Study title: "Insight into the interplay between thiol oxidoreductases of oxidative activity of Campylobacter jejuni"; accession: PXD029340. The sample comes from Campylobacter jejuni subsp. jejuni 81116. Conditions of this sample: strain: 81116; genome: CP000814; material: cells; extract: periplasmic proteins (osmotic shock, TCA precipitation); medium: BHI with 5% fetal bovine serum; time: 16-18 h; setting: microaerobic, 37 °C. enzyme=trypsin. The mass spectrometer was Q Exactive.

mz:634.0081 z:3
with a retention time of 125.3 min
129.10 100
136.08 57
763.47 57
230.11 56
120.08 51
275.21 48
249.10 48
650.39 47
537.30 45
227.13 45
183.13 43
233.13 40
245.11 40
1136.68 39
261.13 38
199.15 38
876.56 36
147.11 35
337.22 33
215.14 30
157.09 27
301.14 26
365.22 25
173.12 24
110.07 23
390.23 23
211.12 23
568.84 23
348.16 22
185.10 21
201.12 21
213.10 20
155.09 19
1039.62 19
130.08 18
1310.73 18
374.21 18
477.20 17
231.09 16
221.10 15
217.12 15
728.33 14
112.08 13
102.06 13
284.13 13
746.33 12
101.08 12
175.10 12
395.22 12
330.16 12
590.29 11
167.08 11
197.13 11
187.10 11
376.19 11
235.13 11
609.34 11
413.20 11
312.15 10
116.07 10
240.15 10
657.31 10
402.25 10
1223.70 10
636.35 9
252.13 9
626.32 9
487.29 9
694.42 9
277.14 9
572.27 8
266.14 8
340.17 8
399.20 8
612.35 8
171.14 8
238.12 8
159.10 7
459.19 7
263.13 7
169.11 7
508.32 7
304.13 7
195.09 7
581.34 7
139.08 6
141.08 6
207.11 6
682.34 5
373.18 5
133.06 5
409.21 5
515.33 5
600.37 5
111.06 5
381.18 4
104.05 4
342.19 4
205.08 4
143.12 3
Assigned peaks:
y2 +KK 275.21
y3 +D 390.23
y4 +F 537.30
y5 +L 650.39
y6 +L 763.47
y7 +I 876.56
y8 +Y 1039.62
y9 +P 1136.68
y9^2 568.84
y10 +S 1223.70
y10^2 612.35
y11 +S 1310.73
b3 +M(+15.99)TV 348.16
b4 +E 477.20
b5 +L 590.29
y3-NH3^2 187.10
b4-CH4SO 413.20
b4-H2O 459.19
b5-H2O 572.27
b7-H2O 746.33
a2 221.10
internal-LFD 376.19
internal-PYIL 487.29
Imm-E 102.06
Imm-M 104.05
Imm-F 120.08
Imm-Y 136.08
Suggested sequence: M(+15.99)TVELSSPYILLFDKK (confidence 99%)
PTMs: oxidation on M1
Precursor mass error: -2.0 ppm
Cleavages seen: 12 of 15
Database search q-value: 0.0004
Protein: Chaperonin GroEL (groEL, A8FMS6)
Taxon: Campylobacter jejuni
Neutral mass: 1899.002 Da